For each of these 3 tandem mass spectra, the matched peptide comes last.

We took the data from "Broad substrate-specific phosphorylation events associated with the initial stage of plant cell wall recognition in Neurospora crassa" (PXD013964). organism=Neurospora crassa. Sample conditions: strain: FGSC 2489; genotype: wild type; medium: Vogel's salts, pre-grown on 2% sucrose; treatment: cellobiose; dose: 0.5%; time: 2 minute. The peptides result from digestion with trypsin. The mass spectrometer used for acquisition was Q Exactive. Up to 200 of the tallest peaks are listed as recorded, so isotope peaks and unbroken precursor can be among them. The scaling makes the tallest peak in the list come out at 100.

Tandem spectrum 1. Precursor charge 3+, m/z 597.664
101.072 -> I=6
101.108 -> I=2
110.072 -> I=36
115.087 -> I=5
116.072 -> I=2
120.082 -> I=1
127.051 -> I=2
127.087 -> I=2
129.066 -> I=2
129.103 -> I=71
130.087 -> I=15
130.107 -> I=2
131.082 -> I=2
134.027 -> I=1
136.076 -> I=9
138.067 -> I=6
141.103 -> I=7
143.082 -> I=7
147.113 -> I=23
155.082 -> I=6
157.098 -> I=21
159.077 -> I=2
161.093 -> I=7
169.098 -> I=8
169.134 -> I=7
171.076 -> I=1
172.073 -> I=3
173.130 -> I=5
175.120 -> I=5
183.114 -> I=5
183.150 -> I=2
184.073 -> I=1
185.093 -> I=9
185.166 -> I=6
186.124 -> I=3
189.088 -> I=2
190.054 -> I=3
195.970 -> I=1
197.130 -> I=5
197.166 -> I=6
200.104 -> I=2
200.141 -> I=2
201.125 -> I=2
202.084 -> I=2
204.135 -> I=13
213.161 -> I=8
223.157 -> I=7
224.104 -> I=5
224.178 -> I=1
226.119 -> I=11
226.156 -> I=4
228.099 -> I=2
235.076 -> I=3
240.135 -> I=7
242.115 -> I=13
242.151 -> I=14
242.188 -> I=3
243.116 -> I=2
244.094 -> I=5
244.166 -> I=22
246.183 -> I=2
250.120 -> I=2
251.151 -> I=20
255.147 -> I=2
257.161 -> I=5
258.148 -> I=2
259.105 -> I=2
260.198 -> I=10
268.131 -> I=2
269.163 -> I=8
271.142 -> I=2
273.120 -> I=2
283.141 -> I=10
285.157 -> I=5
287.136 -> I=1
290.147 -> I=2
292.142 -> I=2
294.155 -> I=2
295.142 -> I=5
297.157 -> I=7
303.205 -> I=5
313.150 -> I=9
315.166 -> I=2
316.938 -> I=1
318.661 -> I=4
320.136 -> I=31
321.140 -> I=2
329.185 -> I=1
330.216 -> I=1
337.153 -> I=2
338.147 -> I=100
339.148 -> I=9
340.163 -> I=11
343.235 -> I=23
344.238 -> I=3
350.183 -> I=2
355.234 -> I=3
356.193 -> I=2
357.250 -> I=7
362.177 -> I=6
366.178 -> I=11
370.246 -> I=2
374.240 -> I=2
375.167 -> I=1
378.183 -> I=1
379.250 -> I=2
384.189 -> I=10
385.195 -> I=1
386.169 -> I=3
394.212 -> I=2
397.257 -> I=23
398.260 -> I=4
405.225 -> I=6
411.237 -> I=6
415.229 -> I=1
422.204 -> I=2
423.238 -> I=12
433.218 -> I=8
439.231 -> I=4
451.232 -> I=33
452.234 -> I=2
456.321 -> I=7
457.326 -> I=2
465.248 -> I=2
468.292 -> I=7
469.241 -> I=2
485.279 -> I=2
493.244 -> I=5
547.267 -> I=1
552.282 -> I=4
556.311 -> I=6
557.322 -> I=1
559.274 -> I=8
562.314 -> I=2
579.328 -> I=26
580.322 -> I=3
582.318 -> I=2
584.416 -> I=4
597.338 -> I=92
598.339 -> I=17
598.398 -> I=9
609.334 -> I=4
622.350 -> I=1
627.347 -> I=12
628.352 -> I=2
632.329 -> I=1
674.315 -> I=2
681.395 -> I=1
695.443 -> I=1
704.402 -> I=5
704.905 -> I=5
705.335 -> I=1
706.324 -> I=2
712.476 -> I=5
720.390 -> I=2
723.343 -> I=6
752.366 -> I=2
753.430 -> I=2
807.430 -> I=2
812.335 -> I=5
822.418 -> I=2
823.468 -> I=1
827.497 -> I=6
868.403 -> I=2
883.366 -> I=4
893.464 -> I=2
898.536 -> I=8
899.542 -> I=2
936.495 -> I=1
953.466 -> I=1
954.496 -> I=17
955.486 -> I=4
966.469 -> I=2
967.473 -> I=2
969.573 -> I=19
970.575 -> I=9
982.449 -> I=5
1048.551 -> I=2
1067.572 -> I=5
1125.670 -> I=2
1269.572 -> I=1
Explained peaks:
129.103	y1-H2O
343.235	y3
147.113	y1
157.098	a2
969.573	y9
130.087	y1-NH3
242.151	int VAA
242.115	b3
366.178	b5-H2O
226.119	int PGA
340.163	int PANG
283.141	int PAN
384.189	b5
313.150	b4
185.093	b2
970.575	y9 isotope
898.536	y8
240.135	int AAP
297.157	int PGAA
456.321	y4
723.343	b9
827.497	y7
101.072	imm(Q)
704.402	y14++
704.905	y14++ isotope
224.104	b3-H2O
285.157	a4
712.476	y6
295.142	b4-H2O
439.231	int PANGV
552.282	b7
584.416	y5
344.238	y3 isotope
386.169	int AADQ
130.107	y1-H2O isotope
356.193	a5
465.248	int PGAAPA
394.212	int PGAAP
370.246	int QKL
246.183	y2
1125.670	y11
893.464	b11
457.326	y4 isotope
706.324	b9-NH3
822.418	b10
243.116	b3 isotope
101.108	imm(K)
899.542	y8 isotope
200.104	int GAA
271.142	int NGV
695.443	y6-NH3
705.335	b9-H2O
385.195	b5 isotope
Ranked matches: {"SPGAAPANGVAADQKLPVK": "98%"}
Mods: none
Backbone bonds with an ion: 16 of 18
Protein's organism: Neurospora crassa

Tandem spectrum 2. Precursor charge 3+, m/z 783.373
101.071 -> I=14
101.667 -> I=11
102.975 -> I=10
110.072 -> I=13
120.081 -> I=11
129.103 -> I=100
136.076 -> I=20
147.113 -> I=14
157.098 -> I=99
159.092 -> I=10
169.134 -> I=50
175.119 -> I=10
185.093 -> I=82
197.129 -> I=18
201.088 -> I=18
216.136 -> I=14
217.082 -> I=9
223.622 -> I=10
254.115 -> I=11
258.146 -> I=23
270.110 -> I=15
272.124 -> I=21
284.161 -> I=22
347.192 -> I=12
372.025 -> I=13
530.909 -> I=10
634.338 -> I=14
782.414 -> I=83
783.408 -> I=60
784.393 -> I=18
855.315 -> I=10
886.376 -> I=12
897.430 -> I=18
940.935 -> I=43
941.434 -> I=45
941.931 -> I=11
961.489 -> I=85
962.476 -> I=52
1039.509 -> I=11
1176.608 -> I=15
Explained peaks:
129.103	y1-H2O
157.098	a2
961.489	y9
185.093	b2
169.134	int PV-CO
941.434	y18++ isotope
940.935	y18++
258.146	y2-H2O
284.161	int SPV
272.124	b3
201.088	int EA
897.430	y17++
197.129	int PV
1176.608	y11
216.136	int SK
634.338	y6
147.113	y1
347.192	y3
254.115	b3-H2O
941.931	y18++ 2nd isotope
217.082	int TD
Ranked matches: {"SPSPVSSTDNEASKPTESSLAEK": "90%"}
Mods: none
Backbone bonds with an ion: 9 of 22
Protein's organism: Neurospora crassa

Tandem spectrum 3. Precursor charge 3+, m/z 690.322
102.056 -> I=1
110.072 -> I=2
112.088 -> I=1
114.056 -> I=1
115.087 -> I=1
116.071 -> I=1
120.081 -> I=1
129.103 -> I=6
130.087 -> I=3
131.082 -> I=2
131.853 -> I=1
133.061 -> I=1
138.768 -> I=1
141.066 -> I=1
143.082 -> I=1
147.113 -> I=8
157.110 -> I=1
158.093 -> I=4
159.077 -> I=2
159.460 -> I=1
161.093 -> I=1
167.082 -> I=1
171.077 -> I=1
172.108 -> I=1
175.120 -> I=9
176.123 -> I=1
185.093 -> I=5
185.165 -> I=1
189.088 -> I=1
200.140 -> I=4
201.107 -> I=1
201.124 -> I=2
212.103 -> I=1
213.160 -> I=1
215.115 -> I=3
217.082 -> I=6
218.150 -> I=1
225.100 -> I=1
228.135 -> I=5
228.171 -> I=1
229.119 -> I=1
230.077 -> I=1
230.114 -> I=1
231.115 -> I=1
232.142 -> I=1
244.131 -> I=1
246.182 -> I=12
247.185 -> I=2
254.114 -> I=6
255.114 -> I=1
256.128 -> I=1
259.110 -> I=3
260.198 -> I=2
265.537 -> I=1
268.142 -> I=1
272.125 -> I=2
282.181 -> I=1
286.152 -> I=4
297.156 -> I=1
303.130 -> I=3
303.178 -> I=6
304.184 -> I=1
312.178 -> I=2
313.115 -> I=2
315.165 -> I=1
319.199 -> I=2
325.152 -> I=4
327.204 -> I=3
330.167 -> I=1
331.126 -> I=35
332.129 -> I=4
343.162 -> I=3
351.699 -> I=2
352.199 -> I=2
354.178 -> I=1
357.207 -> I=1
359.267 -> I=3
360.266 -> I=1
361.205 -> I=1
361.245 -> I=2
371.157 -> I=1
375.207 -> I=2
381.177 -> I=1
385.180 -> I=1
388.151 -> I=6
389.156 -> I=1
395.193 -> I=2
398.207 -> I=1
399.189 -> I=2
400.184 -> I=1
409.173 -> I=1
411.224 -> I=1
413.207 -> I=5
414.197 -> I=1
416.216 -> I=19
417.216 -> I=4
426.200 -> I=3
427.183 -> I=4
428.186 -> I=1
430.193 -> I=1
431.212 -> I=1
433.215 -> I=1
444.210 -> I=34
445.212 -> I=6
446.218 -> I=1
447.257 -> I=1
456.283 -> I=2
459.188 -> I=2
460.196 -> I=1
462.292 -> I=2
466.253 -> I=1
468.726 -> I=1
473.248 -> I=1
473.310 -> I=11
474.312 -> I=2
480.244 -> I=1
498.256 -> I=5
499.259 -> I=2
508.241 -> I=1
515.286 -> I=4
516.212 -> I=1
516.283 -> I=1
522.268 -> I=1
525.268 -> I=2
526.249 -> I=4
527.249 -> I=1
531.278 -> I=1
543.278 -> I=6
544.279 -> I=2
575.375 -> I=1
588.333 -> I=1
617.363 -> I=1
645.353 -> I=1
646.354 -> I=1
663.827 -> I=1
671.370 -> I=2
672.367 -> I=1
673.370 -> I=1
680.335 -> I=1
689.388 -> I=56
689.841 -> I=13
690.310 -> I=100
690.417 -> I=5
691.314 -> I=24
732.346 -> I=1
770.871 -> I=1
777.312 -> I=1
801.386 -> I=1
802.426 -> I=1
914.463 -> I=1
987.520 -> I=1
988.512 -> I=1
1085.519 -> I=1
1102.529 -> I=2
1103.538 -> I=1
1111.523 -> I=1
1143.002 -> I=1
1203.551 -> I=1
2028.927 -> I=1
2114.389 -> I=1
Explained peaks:
147.113	y1
129.103	y1-H2O
254.114	b3-H2O
185.093	b2
325.152	b4-H2O
200.140	y2-H2O
343.162	b4
130.087	y1-NH3
671.370	y7-NH3
319.199	y3
272.125	b3
201.124	y2-NH3
110.072	imm(H)
672.367	y7-NH3 isotope
114.056	b1
617.363	y6
218.150	y2
673.370	y7-NH3 2nd isotope
987.520	y10
770.871	y15++
414.197	b5
244.131	a3
447.257	y4
663.827	y13++
167.082	b2-H2O
315.165	a4
1085.519	y11-NH3
Ranked matches: {"[+42.0106]-AASAADVDSHDGQNAGLQTAK": "90%"}
Mods: acetylation on the N-terminus
Backbone bonds with an ion: 13 of 20
Protein's organism: Neurospora crassa